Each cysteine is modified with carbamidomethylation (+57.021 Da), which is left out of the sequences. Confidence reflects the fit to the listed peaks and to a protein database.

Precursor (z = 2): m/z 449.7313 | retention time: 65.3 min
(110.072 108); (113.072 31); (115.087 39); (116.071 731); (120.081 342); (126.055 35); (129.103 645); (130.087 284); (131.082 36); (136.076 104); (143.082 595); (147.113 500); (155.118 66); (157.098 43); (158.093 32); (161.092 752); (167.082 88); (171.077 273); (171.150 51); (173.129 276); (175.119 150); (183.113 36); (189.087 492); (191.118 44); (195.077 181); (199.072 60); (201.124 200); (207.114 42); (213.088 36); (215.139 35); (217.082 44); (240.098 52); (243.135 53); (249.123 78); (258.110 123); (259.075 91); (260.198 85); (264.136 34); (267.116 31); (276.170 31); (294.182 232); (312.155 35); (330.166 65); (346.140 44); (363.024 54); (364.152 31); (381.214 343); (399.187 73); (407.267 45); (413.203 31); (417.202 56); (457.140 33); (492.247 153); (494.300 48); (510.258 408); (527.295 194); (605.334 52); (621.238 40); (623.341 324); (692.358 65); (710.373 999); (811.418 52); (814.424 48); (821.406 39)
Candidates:
- STSIQ[+0.9840]SFK | 99%
Bond coverage: 7 of 7 | Species: Homo sapiens | Precursor neutral mass: 897.448 Da | Residues the ladder does not order: none
What each peak is: immonium F 120.081; y1-H2O 129.103; y1-NH3 130.087; y1 147.113; a2 161.092; b2-H2O 171.077; internal SI-CO 173.129; internal SI-H2O 183.113; b2 189.087; internal Q[+0.9840]S-H2O 199.072; internal SI 201.124; internal IQ[+0.9840]-CO 215.139; internal Q[+0.9840]S 217.082; internal IQ[+0.9840] 243.135; b3-H2O 258.110; y2-H2O 276.170; y2 294.182; internal SIQ[+0.9840]-H2O 312.155; internal SIQ[+0.9840] 330.166; internal Q[+0.9840]SF-H2O 346.140; internal Q[+0.9840]SF 364.152; y3 381.214; internal SIQ[+0.9840]S 417.202; y4-H2O 492.247; y4 510.258; y5-H2O 605.334; y5 623.341; y6-H2O 692.358; y6 710.373; y7 811.418

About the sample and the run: Taxon: Homo sapiens. Recorded for this sample: strain: HEK293T; material: cells; method: Q Exactive, data-dependent MS/MS. Enzyme used for proteolysis: trypsin. Ions fragmented via HCD.